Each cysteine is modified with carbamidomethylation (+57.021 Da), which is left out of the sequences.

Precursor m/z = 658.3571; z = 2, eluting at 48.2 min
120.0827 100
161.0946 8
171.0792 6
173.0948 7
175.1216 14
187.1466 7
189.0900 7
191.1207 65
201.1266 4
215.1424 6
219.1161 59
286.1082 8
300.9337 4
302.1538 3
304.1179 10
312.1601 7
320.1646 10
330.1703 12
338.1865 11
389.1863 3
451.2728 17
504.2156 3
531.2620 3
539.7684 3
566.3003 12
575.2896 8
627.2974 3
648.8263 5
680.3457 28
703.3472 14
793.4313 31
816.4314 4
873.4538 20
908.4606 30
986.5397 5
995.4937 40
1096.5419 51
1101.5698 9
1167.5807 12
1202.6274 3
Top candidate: LTDLGLGLRNED, strong, 90%
Modified residues: none
Calculated monoisotopic mass: 1314.6779 Da
Precursor mass error: +16.5 ppm
Intensity explained: 13%
Bonds covered: 6 of 11
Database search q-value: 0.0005
Source protein: DNA-directed RNA polymerase subunit alpha (rpoA, A0A1D2KUK9)
Location: 303-314
Protein's organism: Brochothrix thermosphacta
Marked peaks:
120.0827 100 none
161.0946 8 none
171.0792 6 none
173.0948 7 none
175.1216 14 none
187.1466 7 a2
189.0900 7 none
191.1207 65 none
201.1266 4 none
215.1424 6 b2
219.1161 59 none
286.1082 8 none
300.9337 4 none
302.1538 3 none
304.1179 10 none
312.1601 7 b3-H2O
320.1646 10 none
330.1703 12 b3
338.1865 11 none
389.1863 3 none
451.2728 17 none
504.2156 3 none
531.2620 3 none
539.7684 3 none
566.3003 12 none
575.2896 8 none
627.2974 3 none
648.8263 5 none
680.3457 28 none
703.3472 14 y6
793.4313 31 none
816.4314 4 y7
873.4538 20 y8
908.4606 30 none
986.5397 5 y9
995.4937 40 none
1096.5419 51 none
1101.5698 9 y10
1167.5807 12 none
1202.6274 3 y11
Apparently also in the isolation window: FATSDLNDLYR, charge 2, m/z 657.83; its peaks: 175.1216: y1; 219.1161: b2; 320.1646: b3; 338.1865: y2; 451.2728: y3; 566.3003: y4; 680.3457: y5; 793.4313: y6; 908.4606: y7; 995.4937: y8; 1096.5419: y9; 1167.5807: y10

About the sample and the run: Conditions of this sample: material: bacterial cells; medium: meat simulation medium; time: exponential growth phase. The protease used was trypsin. Tandem mass spectra were obtained on Q Exactive HF-X by means of HCD fragmentation.